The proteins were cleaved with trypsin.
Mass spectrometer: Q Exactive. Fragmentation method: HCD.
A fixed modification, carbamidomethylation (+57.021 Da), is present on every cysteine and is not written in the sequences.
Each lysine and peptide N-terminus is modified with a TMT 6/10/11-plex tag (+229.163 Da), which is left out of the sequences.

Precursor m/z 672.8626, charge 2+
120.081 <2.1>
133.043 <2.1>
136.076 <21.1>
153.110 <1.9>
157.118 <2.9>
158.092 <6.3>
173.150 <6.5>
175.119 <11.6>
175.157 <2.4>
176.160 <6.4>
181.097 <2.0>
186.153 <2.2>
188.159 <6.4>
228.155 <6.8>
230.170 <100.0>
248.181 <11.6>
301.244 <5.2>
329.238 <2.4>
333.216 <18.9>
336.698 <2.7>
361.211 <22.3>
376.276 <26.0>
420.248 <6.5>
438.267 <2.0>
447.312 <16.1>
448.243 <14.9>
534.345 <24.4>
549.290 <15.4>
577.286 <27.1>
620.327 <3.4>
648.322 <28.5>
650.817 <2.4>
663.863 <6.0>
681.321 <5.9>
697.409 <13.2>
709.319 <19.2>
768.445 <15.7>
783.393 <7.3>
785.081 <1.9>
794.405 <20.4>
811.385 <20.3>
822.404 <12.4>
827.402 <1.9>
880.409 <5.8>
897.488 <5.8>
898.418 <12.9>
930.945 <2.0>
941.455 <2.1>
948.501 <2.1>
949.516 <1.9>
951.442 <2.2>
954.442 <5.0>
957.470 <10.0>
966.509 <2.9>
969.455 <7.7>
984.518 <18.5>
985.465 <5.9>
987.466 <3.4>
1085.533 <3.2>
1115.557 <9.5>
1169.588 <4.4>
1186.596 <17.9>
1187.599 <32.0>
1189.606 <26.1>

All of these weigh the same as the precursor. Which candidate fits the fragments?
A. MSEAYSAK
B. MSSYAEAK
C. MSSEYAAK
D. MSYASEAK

It's A: MSEAYSAK. Matched b and y ions stand at 14 for A, 8 for B, 8 for C and 8 for D.

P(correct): 99%
Peak identities:
230.170,whole tag
648.322,b4
577.286,b3
376.276,y1
534.345,y3
361.211,b1
136.076,imm Y
811.385,b5
333.216,a1
984.518,y7
447.312,y2
768.445,y5
549.290,a3
448.243,b2
697.409,y4
898.418,b6
969.455,b7
783.393,a5
420.248,a2
663.863,prec-H2O 2+
880.409,b6-H2O
897.488,y6
620.327,a4
966.509,y7-H2O
951.442,b7-H2O
941.455,a7